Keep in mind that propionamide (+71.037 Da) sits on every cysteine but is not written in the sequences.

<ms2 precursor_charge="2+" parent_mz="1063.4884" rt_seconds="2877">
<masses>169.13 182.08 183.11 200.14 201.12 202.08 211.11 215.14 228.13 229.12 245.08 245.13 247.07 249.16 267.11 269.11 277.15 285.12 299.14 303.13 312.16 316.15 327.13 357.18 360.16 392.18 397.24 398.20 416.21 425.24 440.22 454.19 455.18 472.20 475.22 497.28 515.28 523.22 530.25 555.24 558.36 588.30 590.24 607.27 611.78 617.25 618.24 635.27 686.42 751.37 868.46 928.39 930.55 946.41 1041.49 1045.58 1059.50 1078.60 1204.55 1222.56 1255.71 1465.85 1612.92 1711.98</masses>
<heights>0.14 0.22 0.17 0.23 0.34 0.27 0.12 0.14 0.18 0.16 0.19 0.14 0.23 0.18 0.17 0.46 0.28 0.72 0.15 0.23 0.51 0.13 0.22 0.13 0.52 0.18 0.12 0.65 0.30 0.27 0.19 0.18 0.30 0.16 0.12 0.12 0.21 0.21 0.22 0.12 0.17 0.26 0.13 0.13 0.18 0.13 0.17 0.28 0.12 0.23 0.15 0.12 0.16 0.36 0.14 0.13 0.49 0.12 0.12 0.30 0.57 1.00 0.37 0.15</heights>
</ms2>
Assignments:
182.08,y1
269.11,y2
228.13,b2
357.18,b3
472.20,b4
635.27,b5
946.41,b8
1059.50,b9
1222.56,b10
211.11,b2-NH3
454.19,b4-H2O
455.18,b4-NH3
617.25,b5-H2O
618.24,b5-NH3
1041.49,b9-H2O
1204.55,b10-H2O
200.14,a2
607.27,a5
312.16,int(PVD)
316.15,int(DLS)
360.16,int(LMD)
392.18,int(DIY)
425.24,int(PVDI)
440.22,int(IYY)
475.22,int(DYPV)
523.22,int(YLMD)
555.24,int(DIYY)
588.30,int(PVDIY)
751.37,int(PVDIYY)
Peptide: QVEDYPVDIYYLMDLSY
Conf.: 0.99
Competing matches: none
Chemical formula: C99H140N18O32S
Calculated monoisotopic mass: 2124.9602 Da
Precursor error: +1.0 ppm
Intensity explained: 44%
Cleavages seen: 9 of 16
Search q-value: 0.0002
Protein match: Integrin beta-3 (ITGB3, P05106)
Cleavage: one end was not made by the enzyme
Residues the ladder does not order: Q1-V2, P6-D8, Y11-L15

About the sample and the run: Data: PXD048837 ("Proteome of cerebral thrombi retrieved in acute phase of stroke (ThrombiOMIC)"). The sample comes from Homo sapiens. Sample conditions: material: cerebral thrombus; clinical group: acute ischemic stroke with large vessel occlusion; treatment: mechanical thrombectomy; extract: gel portion 130-40 kDa, in-gel tryptic digest. Digestion of the proteins employed trypsin. The measurements used Q Exactive as the mass spectrometer and HCD for fragmentation.